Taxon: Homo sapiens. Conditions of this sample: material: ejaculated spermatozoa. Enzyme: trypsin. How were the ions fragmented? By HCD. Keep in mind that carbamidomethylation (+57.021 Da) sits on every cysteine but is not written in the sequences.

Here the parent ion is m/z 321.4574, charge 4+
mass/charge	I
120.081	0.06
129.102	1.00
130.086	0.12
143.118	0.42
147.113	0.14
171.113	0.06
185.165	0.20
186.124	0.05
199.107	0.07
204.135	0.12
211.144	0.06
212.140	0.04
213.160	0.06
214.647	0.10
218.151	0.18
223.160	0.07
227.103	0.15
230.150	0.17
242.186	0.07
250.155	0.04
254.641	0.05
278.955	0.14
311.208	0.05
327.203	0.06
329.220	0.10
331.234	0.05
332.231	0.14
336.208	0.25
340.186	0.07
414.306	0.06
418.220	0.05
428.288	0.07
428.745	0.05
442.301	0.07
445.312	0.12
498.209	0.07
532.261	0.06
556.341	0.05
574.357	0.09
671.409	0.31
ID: AVTKVIPELKGK - 0.99
Modified residues: none
Calculated mass: 1281.8020 Da
Share of listed intensity explained: 84%
Protein: Glyceraldehyde-3-phosphate dehydrogenase, testis-specific (GAPDHS, O14556)
Protein positions: 288-299
Peak annotations:
ion	m/z
y1+	147.113
y2+	204.135
y3+	332.231
y4+	445.312
y4++	223.160
y5+	574.357
y6+	671.409
y6++	336.208
b2+	171.113
y1-H2O+	129.102
y1-NH3+	130.086
y2-H2O+	186.124
y4-NH3+	428.288
y4-NH3++	214.647
y5-H2O+	556.341
y6-H2O++	327.203
a2+	143.118
int(VI-CO)	185.165
int(PE-CO)	199.107
int(IP)	211.144
int(TK-H2O)	212.140
int(VI)	213.160
int(PE)	227.103
int(TK)	230.150
int(LK)	242.186
int(VTK-H2O)	311.208
int(VTK)	329.220
int(IPE)	340.186
int(TKVI)	442.301